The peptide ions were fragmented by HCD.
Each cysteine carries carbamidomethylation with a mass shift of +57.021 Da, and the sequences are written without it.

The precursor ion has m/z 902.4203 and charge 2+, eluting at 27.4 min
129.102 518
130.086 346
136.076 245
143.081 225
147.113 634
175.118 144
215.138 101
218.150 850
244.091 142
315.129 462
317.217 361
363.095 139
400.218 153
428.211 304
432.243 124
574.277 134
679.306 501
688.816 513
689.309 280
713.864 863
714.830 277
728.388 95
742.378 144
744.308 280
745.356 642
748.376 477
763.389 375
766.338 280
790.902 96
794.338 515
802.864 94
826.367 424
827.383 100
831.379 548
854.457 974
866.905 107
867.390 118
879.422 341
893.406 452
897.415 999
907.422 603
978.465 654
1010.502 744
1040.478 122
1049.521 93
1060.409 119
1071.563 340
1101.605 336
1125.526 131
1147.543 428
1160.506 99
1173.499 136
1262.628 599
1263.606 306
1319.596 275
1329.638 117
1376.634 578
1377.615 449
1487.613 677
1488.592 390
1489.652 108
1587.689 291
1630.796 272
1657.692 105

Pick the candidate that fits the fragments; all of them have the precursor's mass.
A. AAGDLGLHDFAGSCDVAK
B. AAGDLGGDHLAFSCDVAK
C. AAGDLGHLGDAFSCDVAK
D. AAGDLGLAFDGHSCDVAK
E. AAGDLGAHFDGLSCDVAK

Candidate B: AAGDLGGDHLAFSCDVAK. Matching b and y ions: 18 for A, 26 for B, 22 for C, 18 for D and 18 for E.

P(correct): 99%
Marked peaks: {"y1-H2O": 129.102, "y1-NH3": 130.086, "b2": 143.081, "y1": 147.113, "y2": 218.150, "internal AGD": 244.091, "b4": 315.129, "y3": 317.217, "internal SCD": 363.095, "a5": 400.218, "b5": 428.211, "y4": 432.243, "y10 2+": 574.277, "y6": 679.306, "y13 2+": 688.816, "b15 2+": 744.308, "y14 2+": 745.356, "b9": 794.338, "y15 2+": 802.864, "y7": 826.367, "y16 2+": 831.379, "y17 2+": 866.905, "a10": 879.422, "precursor-H2O 2+": 893.406, "y8": 897.415, "b10": 907.422, "b11": 978.465, "y9": 1010.502, "b12": 1125.526, "y10": 1147.543, "y12": 1319.596, "y13": 1376.634, "b15": 1487.613, "y15-NH3": 1587.689}